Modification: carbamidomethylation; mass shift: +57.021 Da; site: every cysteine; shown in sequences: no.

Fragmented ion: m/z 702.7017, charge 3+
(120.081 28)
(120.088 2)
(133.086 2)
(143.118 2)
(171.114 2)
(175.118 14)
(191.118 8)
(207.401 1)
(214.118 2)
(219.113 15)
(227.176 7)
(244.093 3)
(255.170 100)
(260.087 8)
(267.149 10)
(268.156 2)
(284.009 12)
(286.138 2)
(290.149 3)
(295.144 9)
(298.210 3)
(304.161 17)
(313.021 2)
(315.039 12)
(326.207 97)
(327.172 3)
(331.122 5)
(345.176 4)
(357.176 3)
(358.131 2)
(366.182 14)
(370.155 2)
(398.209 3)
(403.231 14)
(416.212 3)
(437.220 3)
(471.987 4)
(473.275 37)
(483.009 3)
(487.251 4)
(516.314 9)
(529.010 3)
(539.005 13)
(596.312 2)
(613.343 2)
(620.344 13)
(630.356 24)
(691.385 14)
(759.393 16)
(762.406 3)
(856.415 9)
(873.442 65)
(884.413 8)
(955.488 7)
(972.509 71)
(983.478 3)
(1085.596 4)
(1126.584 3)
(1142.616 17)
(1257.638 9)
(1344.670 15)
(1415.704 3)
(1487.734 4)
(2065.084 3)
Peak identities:
* 120.081 = Imm-F
* 143.118 = int GI-CO
* 171.114 = int GI
* 175.118 = y1
* 191.118 = int AF-CO
* 214.118 = int VN
* 219.113 = int AF
* 227.176 = a2
* 244.093 = int NE
* 255.170 = b2
* 260.087 = int SDG
* 267.149 = int FF-CO
* 286.138 = int DGI
* 290.149 = int FAA
* 295.144 = int FF
* 298.210 = a3
* 304.161 = y2
* 326.207 = b3
* 331.122 = int ASDG
* 357.176 = int ENL
* 366.182 = int AFF
* 403.231 = y3
* 437.220 = y7^2
* 473.275 = b4
* 516.314 = y4
* 620.344 = b5
* 630.356 = y5
* 691.385 = b6
* 759.393 = y6
* 762.406 = b7
* 856.415 = y7-NH3
* 873.442 = y7
* 955.488 = y8-NH3
* 972.509 = y8
* 1085.596 = y9
* 1142.616 = y10
* 1257.638 = y11
* 1344.670 = y12
* 1415.704 = y13
Matches:
1) (+42.01)-VLAFFAASDGIVNENLVER (almost certain, 99%)
Molecular formula: C95H148N24O30
Calculated monoisotopic mass: 2105.0793 Da
Cleavages seen: 17 of 18
Neutral mass: 2105.083 Da
Order not fixed by the main ion series: V1-L2

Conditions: Derived from Homo sapiens. Which fragmentation method? HCD.